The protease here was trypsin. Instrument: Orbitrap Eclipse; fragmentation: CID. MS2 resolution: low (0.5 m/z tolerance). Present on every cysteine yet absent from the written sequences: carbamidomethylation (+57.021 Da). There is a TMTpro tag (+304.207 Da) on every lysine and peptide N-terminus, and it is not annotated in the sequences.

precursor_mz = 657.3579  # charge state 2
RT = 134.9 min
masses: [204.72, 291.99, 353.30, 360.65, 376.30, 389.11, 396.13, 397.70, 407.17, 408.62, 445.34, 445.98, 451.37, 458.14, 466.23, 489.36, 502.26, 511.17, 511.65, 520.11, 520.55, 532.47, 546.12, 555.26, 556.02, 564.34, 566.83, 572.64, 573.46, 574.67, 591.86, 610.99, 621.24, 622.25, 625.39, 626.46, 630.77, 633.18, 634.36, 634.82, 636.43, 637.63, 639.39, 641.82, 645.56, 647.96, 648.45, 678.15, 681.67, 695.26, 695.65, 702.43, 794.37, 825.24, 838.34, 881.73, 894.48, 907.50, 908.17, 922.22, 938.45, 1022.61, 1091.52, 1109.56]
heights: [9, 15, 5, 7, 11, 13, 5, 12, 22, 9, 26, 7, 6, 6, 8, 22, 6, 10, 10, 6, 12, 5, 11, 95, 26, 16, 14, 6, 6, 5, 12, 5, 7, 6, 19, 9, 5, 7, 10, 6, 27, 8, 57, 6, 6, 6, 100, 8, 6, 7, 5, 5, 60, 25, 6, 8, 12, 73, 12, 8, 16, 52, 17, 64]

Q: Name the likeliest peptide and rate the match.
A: ALFGTIDSW
Chance of being right: 0.99

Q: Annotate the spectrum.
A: 648.45 parent-H2O^2+; 907.50 b6; 1109.56 b8; 794.37 b5; 1022.61 b7; 636.43 b3; 825.24 y7; 407.17 y3; 489.36 b2; 1091.52 b8-H2O; 938.45 y8; 291.99 y2; 389.11 y3-H2O; 376.30 b1; 621.24 y5; 502.26 y4-H2O

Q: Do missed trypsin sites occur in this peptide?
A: No, none.

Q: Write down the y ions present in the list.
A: y2, y3, y5, y7 and y8.

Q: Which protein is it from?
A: Glycerol kinase (Gk, Q64516), residues 173 to 181.